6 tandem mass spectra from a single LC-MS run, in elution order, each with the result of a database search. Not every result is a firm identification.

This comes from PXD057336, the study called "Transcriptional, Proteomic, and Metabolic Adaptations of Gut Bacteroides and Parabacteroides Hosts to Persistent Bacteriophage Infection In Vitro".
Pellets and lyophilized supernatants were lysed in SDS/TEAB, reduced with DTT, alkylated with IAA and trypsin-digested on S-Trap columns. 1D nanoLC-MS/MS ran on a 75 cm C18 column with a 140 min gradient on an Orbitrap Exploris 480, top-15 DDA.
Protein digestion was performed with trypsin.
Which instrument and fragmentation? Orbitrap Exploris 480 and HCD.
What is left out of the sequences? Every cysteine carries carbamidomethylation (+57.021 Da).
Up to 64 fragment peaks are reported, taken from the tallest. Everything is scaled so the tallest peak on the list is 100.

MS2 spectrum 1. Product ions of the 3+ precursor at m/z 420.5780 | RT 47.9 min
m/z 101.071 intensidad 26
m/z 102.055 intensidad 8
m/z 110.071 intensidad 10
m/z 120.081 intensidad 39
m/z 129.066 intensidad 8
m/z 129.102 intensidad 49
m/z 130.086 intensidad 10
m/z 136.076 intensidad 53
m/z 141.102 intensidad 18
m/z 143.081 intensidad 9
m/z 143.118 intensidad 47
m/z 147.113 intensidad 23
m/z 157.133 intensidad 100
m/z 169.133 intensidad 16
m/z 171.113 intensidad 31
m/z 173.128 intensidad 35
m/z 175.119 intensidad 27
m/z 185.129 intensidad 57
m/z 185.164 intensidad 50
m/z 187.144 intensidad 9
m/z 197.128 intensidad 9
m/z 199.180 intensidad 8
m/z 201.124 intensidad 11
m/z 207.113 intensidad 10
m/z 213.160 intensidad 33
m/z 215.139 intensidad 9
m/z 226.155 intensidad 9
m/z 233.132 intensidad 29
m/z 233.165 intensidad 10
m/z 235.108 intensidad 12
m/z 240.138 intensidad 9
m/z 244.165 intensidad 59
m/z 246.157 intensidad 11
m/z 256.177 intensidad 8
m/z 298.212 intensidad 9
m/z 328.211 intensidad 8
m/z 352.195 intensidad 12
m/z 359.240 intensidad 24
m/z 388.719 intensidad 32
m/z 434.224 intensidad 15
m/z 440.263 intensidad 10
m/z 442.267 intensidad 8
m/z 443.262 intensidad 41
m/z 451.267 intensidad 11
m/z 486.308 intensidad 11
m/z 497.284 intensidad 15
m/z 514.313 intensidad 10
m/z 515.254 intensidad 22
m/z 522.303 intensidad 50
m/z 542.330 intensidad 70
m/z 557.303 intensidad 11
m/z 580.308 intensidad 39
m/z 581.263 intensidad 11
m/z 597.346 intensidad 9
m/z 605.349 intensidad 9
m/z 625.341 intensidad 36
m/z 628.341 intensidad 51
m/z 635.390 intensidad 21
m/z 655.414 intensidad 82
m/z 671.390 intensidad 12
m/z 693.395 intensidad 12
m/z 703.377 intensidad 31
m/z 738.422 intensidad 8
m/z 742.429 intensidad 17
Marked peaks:
* 175.12 = y1
* 246.16 = y2
* 359.24 = y3
* 522.30 = y4
* 635.39 = y5
* 256.18 = b2
* 440.26 = b4
* 497.28 = b5
* 625.34 = b6
* 738.42 = b7
* 120.08 = b2-NH3^2
* 240.14 = b5-H2O^2
* 597.35 = a6
* 101.07 = imm. Q
* 136.08 = imm. Y
Potential peptides: {"RVPSGQLYLAR": "very strong, 99%"}
Modified residues: none; Precursor mass error: -1.9 ppm; Backbone bonds with an ion: 8 of 10
Another precursor seems to contribute: ALIVAQPK, charge 2, m/z 420.27; its peaks: y1 147.11, b2 185.13, y2 244.17, b3 298.21, y4 443.26, y5 542.33, y6 655.41

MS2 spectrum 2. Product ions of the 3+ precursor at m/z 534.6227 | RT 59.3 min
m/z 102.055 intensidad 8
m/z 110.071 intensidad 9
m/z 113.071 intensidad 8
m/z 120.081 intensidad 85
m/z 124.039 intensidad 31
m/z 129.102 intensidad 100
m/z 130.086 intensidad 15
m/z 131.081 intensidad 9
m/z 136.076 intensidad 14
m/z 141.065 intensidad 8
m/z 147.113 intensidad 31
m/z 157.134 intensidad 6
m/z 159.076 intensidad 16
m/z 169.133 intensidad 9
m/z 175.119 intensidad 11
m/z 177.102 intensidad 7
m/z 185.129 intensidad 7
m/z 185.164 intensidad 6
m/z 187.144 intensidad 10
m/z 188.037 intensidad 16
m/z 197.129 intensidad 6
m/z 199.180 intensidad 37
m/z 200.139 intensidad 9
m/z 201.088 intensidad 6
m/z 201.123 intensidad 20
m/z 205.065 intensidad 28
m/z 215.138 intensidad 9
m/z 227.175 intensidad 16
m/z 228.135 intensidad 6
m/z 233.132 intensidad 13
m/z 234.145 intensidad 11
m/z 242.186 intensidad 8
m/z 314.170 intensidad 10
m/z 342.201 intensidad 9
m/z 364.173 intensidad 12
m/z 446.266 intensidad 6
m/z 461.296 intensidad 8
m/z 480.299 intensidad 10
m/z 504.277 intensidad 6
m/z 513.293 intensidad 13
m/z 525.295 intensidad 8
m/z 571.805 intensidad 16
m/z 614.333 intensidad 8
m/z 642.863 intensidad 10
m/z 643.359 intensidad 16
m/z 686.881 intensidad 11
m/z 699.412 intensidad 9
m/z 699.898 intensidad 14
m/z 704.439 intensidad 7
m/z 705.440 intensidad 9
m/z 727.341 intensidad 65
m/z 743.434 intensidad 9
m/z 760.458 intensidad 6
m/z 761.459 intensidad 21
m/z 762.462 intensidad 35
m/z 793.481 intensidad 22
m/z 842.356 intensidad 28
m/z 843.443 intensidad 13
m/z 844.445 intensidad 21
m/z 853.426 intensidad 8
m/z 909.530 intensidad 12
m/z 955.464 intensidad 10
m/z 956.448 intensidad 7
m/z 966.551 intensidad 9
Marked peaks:
* 147.11 = y1
* 843.44 = y8
* 642.86 = y12^2
* 699.41 = y13^2
* 205.07 = b2
* 129.10 = y1-H2O
* 130.09 = y1-NH3
* 141.07 = b2-CH4SO
* 513.29 = p-CH4SO^3
* 102.06 = imm. E
* 643.36 = y12^2 isotope
Potential peptides: {"GM(+15.99)IAEIKPNGTDIVK": "strong, 90%"}
Modified residues: oxidation on M2; Precursor mass error: -2.0 ppm; Backbone bonds with an ion: 4 of 14

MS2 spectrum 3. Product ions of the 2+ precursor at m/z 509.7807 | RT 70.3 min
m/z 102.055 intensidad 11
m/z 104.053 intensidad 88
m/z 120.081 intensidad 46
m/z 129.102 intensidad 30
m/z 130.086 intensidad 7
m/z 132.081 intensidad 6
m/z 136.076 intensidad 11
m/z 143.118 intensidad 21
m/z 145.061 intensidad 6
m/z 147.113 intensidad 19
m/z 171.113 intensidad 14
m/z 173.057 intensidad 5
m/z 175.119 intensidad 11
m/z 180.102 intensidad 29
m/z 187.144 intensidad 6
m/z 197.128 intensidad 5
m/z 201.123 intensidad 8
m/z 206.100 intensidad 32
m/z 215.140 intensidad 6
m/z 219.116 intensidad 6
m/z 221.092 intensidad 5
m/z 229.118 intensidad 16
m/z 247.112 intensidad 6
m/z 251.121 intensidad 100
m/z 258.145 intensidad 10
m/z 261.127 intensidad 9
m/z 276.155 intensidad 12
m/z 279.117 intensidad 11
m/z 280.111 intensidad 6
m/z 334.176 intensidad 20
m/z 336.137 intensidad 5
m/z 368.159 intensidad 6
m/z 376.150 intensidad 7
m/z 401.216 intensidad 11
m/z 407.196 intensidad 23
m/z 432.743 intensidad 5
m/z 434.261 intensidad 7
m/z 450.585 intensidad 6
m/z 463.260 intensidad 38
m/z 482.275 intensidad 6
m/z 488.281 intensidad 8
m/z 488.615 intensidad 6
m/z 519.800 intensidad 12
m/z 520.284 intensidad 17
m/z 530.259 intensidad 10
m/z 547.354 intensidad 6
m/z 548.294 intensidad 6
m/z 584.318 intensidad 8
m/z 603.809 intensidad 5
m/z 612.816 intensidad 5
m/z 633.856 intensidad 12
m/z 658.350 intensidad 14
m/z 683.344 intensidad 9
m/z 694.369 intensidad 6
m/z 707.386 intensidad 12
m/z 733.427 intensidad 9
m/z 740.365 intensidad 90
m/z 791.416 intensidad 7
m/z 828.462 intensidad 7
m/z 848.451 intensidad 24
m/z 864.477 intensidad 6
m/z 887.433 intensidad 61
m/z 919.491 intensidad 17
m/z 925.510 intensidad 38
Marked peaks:
* 147.11 = y1
* 434.26 = y4
* 733.43 = y6
* 848.45 = y7
* 919.49 = y8
* 171.11 = b2
* 129.10 = y1-H2O
* 130.09 = y1-NH3
* 143.12 = a2
* 258.15 = a3
Potential peptides: {"VADWISSIK": "strong, 90%"}
Modified residues: none; Precursor mass error: -2.6 ppm; Backbone bonds with an ion: 5 of 8
Another precursor seems to contribute: MFGYLMEK, charge 2, m/z 509.74; its peaks: y2 276.16, b2 279.12, b3 336.14, y3 407.20, y4 520.28, y5 683.34, y6 740.37, y7 887.43

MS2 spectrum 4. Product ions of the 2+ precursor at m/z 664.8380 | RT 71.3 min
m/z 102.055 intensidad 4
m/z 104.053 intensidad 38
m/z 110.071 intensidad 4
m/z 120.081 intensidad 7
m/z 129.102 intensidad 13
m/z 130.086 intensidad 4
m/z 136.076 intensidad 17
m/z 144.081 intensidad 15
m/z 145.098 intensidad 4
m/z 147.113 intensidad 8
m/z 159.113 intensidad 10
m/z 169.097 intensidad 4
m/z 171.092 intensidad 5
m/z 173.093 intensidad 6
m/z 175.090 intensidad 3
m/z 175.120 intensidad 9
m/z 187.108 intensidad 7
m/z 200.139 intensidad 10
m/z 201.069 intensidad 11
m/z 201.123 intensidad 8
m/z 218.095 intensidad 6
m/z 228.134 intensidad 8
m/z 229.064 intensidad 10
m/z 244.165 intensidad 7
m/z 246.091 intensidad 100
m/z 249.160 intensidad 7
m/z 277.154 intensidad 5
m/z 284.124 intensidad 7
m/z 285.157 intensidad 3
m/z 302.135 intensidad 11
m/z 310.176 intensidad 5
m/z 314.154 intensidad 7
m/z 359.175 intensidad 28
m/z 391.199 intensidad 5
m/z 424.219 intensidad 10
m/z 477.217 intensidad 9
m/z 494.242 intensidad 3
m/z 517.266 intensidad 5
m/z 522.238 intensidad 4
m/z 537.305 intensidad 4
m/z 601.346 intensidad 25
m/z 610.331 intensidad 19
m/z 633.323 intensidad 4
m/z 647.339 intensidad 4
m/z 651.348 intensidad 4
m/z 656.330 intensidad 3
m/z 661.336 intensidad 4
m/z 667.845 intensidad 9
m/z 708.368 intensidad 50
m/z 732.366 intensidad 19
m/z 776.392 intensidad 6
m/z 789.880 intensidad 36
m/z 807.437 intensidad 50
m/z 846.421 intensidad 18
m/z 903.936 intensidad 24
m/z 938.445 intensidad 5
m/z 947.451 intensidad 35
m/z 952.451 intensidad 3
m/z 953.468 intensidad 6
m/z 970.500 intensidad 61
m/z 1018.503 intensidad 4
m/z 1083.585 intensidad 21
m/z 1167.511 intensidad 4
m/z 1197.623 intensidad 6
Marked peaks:
* 147.11 = y1
* 310.18 = y2
* 424.22 = y3
* 537.31 = y4
* 651.35 = y5
* 708.37 = y6
* 807.44 = y7
* 970.50 = y8
* 1083.59 = y9
* 1197.62 = y10
* 246.09 = b2
* 359.18 = b3
* 522.24 = b4
* 129.10 = y1-H2O
* 130.09 = y1-NH3
* 953.47 = y8-NH3
* 229.06 = b2-NH3
* 218.10 = a2
* 494.24 = a4
* 656.33 = p-NH3^2
* 200.14 = NI-CO internal
* 228.13 = NI internal
* 249.16 = IY-CO internal
* 277.15 = IY internal
* 285.16 = GNL internal
* 391.20 = NIY internal
* 104.05 = imm. M
* 136.08 = imm. Y
Potential peptides: {"MNIYVGNLNYK": "moderate, 75%", "MNLYVGNLNYK": "very weak, 25%"}
I/L variants: identical fragment masses.

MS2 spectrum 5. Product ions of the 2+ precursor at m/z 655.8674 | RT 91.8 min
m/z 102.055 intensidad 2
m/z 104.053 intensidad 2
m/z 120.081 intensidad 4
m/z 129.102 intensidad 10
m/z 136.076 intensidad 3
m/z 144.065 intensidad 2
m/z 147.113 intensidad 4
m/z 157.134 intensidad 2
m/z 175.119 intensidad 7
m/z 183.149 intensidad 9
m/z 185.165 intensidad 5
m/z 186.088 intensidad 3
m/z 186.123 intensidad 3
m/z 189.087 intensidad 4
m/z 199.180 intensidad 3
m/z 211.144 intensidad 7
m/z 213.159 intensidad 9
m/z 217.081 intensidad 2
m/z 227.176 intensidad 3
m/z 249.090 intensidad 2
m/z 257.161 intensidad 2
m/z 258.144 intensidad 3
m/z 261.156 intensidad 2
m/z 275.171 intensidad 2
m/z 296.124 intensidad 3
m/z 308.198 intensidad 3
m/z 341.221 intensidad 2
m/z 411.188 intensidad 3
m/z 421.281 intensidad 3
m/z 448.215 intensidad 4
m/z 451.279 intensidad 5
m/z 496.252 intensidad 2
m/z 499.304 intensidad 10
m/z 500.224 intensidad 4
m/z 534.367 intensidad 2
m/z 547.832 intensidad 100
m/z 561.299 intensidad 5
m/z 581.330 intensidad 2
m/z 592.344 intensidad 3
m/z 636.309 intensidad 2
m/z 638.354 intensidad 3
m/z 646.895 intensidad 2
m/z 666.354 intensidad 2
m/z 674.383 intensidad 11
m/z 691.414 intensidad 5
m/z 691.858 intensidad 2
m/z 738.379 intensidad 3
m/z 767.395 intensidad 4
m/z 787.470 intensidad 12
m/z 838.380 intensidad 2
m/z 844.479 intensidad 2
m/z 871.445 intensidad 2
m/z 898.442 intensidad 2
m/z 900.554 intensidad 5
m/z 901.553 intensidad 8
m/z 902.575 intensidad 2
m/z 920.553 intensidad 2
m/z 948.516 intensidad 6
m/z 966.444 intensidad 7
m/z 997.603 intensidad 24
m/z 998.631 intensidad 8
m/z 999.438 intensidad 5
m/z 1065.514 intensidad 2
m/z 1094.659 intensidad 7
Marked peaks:
* 175.12 = y1
* 448.22 = y4
* 561.30 = y5
* 674.38 = y6
* 787.47 = y7
* 900.55 = y8
* 997.60 = y9
* 499.30 = y9^2
* 1094.66 = y10
* 547.83 = y10^2
* 217.08 = b2
* 411.19 = b4
* 296.12 = b3-H2O
* 189.09 = a2
* 183.15 = PI-CO internal
* 199.18 = II-CO internal
* 211.14 = PI internal
* 227.18 = II internal
* 308.20 = PPI internal
* 421.28 = PPII internal
* 534.37 = PPIIL internal
Potential peptides: {"DTPPIILITGDR": "very strong, 99%"}
Modified residues: none; Precursor mass error: -3.0 ppm; Backbone bonds with an ion: 8 of 11
Another precursor seems to contribute: EAINHAMAAGVPIVFAINK, charge 3, m/z 656.02; its peaks: y1 147.11, y2 261.16, y5 592.34, b6 636.31, y6 691.41, y8 901.55, b10 966.44, b11 1065.51

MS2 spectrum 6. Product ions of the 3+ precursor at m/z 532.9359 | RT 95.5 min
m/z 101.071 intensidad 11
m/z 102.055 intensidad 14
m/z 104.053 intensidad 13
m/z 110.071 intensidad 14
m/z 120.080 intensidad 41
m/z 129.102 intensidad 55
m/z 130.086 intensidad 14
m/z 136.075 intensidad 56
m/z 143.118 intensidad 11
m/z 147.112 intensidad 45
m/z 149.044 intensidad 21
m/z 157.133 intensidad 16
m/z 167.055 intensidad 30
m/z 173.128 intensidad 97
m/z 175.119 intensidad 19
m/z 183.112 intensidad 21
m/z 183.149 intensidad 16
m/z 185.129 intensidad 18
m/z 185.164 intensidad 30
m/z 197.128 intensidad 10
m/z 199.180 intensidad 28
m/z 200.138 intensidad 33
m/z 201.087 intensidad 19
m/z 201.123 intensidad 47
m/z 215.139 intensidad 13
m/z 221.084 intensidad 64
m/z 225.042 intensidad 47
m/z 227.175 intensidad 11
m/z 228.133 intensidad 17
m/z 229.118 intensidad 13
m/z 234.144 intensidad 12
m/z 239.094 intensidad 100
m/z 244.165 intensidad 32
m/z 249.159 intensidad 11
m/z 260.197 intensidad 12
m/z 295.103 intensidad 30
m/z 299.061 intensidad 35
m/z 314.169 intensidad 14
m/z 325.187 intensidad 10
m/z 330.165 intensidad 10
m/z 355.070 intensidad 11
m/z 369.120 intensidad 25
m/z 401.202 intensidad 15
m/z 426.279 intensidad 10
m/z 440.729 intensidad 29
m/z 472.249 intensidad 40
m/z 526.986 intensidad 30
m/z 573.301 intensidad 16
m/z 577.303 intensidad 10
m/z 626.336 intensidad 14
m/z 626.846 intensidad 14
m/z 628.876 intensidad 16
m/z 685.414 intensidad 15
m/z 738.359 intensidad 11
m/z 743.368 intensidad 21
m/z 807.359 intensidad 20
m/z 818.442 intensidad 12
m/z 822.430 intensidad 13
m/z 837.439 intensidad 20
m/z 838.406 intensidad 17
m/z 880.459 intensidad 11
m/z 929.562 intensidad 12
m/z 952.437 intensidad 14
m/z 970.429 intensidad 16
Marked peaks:
* 175.12 = y1
* 472.25 = y4
* 573.30 = y5
* 807.36 = y7
* 970.43 = y8
* 201.12 = b2
* 330.17 = b3
* 401.20 = b4
* 743.37 = y7-CH4SO
* 183.11 = b2-H2O
* 173.13 = a2
* 314.17 = IEA internal
* 102.06 = imm. E
* 104.05 = imm. M
* 136.08 = imm. Y
Potential peptides: {"SIEAIIYSM(+15.99)TPAER": "very strong, 99%"}
Modified residues: oxidation on M9; Precursor mass error: -0.4 ppm; Backbone bonds with an ion: 8 of 13